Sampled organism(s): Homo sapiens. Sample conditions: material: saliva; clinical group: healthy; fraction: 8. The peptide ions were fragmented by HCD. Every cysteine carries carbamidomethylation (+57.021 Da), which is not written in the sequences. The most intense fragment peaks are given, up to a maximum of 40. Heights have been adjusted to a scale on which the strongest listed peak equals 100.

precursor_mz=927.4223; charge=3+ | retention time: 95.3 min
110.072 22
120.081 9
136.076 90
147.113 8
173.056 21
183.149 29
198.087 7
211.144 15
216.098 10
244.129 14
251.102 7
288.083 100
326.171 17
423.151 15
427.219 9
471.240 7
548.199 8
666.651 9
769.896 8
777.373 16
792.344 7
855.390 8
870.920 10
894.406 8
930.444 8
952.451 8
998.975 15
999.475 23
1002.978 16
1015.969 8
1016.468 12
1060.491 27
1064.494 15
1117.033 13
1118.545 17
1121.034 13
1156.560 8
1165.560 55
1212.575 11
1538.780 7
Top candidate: DGDYPIDTYSDGLRPPYPTADHMLA
Confidence in the match: confident, 99%
Modified residues: none; Precursor error: +0.5 ppm; Share of listed intensity explained: 71%; Source protein: Junction plakoglobin (JUP, P14923); Neutral mass: 2779.245 Da
Assigned peaks:
mz,ion
288.083,b_3
136.076,Y immonium
1165.560,y_21++
183.149,PI-CO internal
1060.491,y_19++
110.072,H immonium
173.056,b_2
326.171,PID internal
1002.978,y_18++
423.151,YSDG internal
211.144,PI internal
1117.033,y_20++
1212.575,y_11
870.920,y_16++
427.219,PIDT internal
769.896,y_14++
1156.560,y_21-H2O++
952.451,y_17++
548.199,b_5
471.240,y_4
251.102,YS internal
1538.780,y_14